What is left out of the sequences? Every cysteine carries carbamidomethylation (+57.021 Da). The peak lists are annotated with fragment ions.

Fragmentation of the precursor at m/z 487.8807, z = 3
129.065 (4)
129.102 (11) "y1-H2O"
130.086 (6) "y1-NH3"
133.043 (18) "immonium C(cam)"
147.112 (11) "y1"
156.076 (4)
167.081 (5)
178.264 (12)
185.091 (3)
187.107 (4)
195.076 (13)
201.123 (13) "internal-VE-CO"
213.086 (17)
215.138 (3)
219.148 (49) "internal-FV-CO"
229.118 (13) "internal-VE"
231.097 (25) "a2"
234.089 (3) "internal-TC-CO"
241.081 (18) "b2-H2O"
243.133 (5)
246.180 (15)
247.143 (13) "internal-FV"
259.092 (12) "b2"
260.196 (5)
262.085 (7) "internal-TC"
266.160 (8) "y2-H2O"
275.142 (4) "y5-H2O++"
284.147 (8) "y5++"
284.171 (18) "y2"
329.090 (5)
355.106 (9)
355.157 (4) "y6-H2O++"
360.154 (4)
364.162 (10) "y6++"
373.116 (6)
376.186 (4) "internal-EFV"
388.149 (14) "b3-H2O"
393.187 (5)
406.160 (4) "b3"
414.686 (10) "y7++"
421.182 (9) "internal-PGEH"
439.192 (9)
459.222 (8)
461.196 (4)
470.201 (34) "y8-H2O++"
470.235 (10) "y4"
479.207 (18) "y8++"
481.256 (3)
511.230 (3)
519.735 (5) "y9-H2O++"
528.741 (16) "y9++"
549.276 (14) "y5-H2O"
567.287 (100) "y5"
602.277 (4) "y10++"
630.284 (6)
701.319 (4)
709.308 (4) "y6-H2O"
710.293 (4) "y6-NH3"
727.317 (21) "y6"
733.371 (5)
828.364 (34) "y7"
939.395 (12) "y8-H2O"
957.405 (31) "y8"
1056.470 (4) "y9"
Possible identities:
#1 EEFVETCPGEHK, firm, 99%
Modifications: only the fixed ones
Molecular formula: C62H92N16O23S
Precursor error: -2.7 ppm
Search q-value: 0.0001

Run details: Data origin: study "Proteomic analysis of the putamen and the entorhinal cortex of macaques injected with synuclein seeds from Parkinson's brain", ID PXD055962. Putamen and entorhinal cortex patches lysed in RIPA; 5 µg protein short SDS-PAGE, in-gel trypsin digestion, peptide extraction; label-free LC-MS/MS on Orbitrap Fusion Lumos. Conditions of this sample: organism: Papio (baboon). Peptides were generated by digestion with trypsin. Instrument used: Orbitrap Fusion Lumos. Fragmentation used: HCD.